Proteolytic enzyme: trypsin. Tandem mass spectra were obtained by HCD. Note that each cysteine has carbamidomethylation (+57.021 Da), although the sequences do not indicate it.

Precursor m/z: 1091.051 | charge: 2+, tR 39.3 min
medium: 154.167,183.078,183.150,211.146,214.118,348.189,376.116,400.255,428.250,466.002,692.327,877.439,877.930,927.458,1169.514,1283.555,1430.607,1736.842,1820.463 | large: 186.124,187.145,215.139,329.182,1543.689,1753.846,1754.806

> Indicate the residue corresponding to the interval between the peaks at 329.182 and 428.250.
The separation is 99.068, consistent with valine (V) at residue mass 99.068.

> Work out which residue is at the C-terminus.
Lysine, K.

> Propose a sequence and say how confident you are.
TLNVPILFNDNTFTQDSNK [high, 99%]

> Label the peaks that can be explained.
348.19 = y3 | 692.33 = y6 | 1169.51 = y10 | 1283.56 = y11 | 1430.61 = y12 | 1543.69 = y13 | 1753.85 = y15 | 877.44 = y15²⁺ | 215.14 = b2 | 329.18 = b3 | 428.25 = b4 | 1736.84 = y15-NH3 | 187.15 = a2 | 400.26 = a4 | 183.15 = int. PI-CO | 186.12 = int. NV-CO | 211.15 = int. PI | 214.12 = int. NV

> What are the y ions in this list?
y3, y6, y10, y11, y12, y13 and y15.

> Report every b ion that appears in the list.
b2, b3 and b4.

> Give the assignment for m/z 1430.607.
You are looking at y12 at m/z 1430.607, which corresponds to the last 12 residues (FNDNTFTQDSNK), charge 1+.